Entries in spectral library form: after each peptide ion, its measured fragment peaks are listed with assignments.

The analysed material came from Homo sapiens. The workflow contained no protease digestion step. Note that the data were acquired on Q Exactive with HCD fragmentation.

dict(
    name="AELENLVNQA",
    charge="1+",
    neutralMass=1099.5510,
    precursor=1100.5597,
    MZ=np.array([84.081,86.097,120.081,129.102,136.076,147.102,175.086,185.092,201.088,228.134,231.170,242.187,243.109,243.135,244.093,265.119,266.150,284.161,293.113,314.171,315.130,327.202,332.156,357.178,393.141,415.256,427.256,442.267,470.263,522.181,537.339,540.229,555.351,556.347,557.257,569.320,599.309,625.322,638.354,640.227,640.357,642.345,653.315,654.419,655.434,656.325,657.249,670.340,685.242,724.392,725.462,752.380,769.413,840.489,866.419,899.554,968.549,969.570,994.489,1011.506,1038.545,1079.554,1082.513,1083.528]),
    RelativeIntensity=np.array([32.2,34.3,12.1,49.1,51.2,34.8,15.3,17.5,18.0,14.8,18.4,23.2,13.7,21.9,14.4,11.3,29.2,37.1,26.3,32.1,11.8,12.7,12.7,22.1,17.2,100.0,89.8,24.0,14.1,31.6,16.9,29.5,52.8,11.5,22.1,11.8,11.3,16.5,14.9,18.9,15.8,16.3,36.1,49.8,11.8,11.7,20.4,64.3,11.8,18.4,22.8,32.1,31.9,24.1,11.0,11.6,15.2,13.5,13.1,20.5,19.9,12.3,12.4,14.4]),
    annotation=["","immonium L/I","","","","","","","b2","","","","","","","","","","","b3","","internal-NLV","y3","internal-LEN","","","","","internal-LENL","","","b5-NH3","","","b5","","","","","","","a6","b6-NH3","","","","","b6","","","","b7-NH3","b7","","b8-NH3","","","","b9-NH3","b9","","","","precursor-NH3"]
)
Reliability: almost certain